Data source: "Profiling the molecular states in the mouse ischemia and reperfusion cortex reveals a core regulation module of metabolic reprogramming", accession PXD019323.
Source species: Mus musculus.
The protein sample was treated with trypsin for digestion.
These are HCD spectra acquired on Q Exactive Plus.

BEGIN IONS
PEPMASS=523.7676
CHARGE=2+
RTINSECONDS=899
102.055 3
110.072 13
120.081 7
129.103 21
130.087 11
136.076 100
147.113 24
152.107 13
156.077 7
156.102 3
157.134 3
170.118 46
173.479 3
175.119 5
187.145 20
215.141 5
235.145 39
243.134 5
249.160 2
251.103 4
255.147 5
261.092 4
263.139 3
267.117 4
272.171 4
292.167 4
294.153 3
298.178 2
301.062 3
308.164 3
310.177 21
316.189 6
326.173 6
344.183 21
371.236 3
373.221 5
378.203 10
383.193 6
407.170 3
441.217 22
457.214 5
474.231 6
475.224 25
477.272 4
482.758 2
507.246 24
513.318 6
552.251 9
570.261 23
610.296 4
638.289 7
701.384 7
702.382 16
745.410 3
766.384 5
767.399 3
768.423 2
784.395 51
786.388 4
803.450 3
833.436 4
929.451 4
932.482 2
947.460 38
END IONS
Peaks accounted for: y1 147.113, y2 310.177, y3 441.217, y4 570.261, y5 784.395, y6 947.460, y6++ 474.231, b2 263.139, b3 477.272, y1-H2O 129.103, y1-NH3 130.087, y2-H2O 292.167, y4-H2O 552.251, y5-H2O 766.384, y6-H2O 929.451, a2 235.145, internal EM 261.092, internal K(hib)E-CO 316.189, internal K(hib)E-H2O 326.173, internal K(hib)E 344.183, internal YK(hib) 378.203, internal K(hib)EM-H2O 457.214, internal K(hib)EM 475.224, internal YK(hib)E 507.246, internal YK(hib)EM 638.289, imm E 102.055, imm Y 136.076
Candidate: VYK(hib)EMYK - 90%
Chemical formula: C49H75N9O14S
Mass error: +5.0 ppm
Explained intensity: 68%
Bonds covered: 6 of 6
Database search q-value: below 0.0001
From protein: Annexin A2 (Anxa2, P07356)
Protein positions: 146-152
Taxon: Mus musculus
Precursor neutral mass: 1045.521 Da
Order not fixed by the main ion series: none